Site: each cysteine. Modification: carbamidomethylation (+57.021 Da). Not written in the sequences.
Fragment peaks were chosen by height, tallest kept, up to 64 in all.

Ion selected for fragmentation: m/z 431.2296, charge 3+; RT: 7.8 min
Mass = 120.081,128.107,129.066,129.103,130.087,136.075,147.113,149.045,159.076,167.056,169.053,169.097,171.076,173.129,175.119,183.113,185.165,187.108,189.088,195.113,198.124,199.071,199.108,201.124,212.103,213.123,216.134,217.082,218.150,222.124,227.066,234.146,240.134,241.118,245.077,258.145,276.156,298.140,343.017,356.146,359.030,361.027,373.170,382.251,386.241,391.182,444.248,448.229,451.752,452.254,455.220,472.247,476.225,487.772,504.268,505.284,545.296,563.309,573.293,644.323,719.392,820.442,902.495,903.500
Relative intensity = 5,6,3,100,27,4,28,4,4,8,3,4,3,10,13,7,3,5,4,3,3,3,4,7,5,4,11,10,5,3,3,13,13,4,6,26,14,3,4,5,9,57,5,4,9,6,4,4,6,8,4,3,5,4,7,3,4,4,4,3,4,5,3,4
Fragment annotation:
mz,ion
147.11,y1+
276.16,y2+
391.18,y3+
504.27,y4+
719.39,y6+
820.44,y7+
258.15,b2+
373.17,b3+
472.25,b4+
573.29,b5+
129.10,y1-H2O+
130.09,y1-NH3+
902.50,y8-NH3+
451.75,y8-NH3++
240.13,b2-H2O+
241.12,b2-NH3+
356.15,b3-NH3+
455.22,b4-NH3+
444.25,a4+
545.30,a5+
Call: KEDVTSKLDEK, confident, 99%
Elemental formula: C54H94N14O22
Calculated monoisotopic mass: 1290.6667 Da
Intensity explained: 48%
Backbone bonds with an ion: 8 of 10
Protein match: Anillin (ANLN, Q9NQW6)
Position in protein: 696-706
Taxon: Homo sapiens
Measured neutral mass: 1290.667 Da

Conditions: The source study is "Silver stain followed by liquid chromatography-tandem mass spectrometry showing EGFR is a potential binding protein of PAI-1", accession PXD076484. Sample from Homo sapiens. Sample conditions: strain: Panc-1; material: pancreatic ductal adenocarcinoma cells; treatment: pull-down with bait Flag-PAI-1; extract: anti-Flag immunoprecipitate. The protein sample was treated with trypsin for digestion. Spectra were acquired by HCD fragmentation; the instrument was Q Exactive Plus.